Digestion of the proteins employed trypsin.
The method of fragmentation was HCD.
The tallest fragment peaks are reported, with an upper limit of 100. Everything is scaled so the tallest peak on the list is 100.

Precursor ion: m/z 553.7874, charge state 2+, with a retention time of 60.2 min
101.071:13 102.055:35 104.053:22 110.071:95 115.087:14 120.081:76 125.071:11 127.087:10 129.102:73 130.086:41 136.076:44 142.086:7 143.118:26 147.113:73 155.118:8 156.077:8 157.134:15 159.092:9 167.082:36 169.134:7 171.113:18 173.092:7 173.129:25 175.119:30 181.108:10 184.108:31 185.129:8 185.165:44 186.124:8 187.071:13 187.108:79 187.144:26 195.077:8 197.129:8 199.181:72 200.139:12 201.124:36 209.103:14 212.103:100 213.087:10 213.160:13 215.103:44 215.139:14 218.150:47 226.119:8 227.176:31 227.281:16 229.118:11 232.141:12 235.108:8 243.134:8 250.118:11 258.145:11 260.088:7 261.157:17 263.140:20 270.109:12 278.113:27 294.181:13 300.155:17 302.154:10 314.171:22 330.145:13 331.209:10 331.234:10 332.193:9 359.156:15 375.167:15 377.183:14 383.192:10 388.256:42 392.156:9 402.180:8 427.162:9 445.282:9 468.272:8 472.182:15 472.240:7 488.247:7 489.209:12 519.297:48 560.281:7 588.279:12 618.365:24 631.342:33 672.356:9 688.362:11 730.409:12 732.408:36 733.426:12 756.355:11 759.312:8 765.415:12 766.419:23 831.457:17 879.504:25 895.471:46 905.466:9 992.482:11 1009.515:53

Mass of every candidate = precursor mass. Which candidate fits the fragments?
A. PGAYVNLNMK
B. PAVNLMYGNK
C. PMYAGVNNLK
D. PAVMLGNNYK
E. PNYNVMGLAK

Which one? E, PNYNVMGLAK. Tally of matched b and y ions: 4 for A, 3 for B, 4 for C, 2 for D and 13 for E.

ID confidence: almost certain, 99%
Fragment matches: immonium M 104.053; y1-H2O 129.102; y1-NH3 130.086; immonium Y 136.076; y1 147.113; a2 184.108; b2-NH3 195.077; y2-H2O 200.139; y2-NH3 201.124; b2 212.103; y2 218.150; internal MGL 302.154; y3 331.234; b3 375.167; internal YNV 377.183; y4 388.256; internal NYN 392.156; internal NVMG 402.180; b4-NH3 472.182; b4 489.209; y5 519.297; a5 560.281; b5 588.279; y6 618.365; y7 732.408; b7-NH3 759.312; y8 895.471; y9-NH3 992.482; y9 1009.515